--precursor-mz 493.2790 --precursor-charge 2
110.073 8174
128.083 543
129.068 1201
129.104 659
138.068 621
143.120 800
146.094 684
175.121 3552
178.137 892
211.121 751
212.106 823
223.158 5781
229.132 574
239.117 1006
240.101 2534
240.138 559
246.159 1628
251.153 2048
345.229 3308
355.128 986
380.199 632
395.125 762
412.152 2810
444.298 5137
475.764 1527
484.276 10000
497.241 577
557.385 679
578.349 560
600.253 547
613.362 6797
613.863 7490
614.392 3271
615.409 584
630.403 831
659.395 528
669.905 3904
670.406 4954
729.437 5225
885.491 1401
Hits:
- QQDGLVVAR, 0.90
Modified residues: none
Chemical formula: C41H72N14O14
Precursor error: +8.3 ppm
Bond coverage: 6 of 8
Precursor neutral mass: 984.543 Da
Residues the ladder does not order: D3-G4
Fragment ions:
* 175.12 = y1
* 229.13 = a2
* 239.12 = b2-18
* 240.10 = b2-17
* 246.16 = y2
* 345.23 = y3
* 355.13 = b3-17
* 412.15 = b4-17
* 444.30 = y4
* 484.28 = precursor-18^2+
* 557.39 = y5
* 729.44 = y7

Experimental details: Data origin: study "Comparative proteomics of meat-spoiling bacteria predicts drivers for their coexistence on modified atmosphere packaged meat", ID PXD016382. Sample conditions: material: bacterial cells; medium: meat simulation medium; time: exponential growth phase. Proteins were cut into peptides with trypsin. Instrument: Q Exactive HF-X, HCD.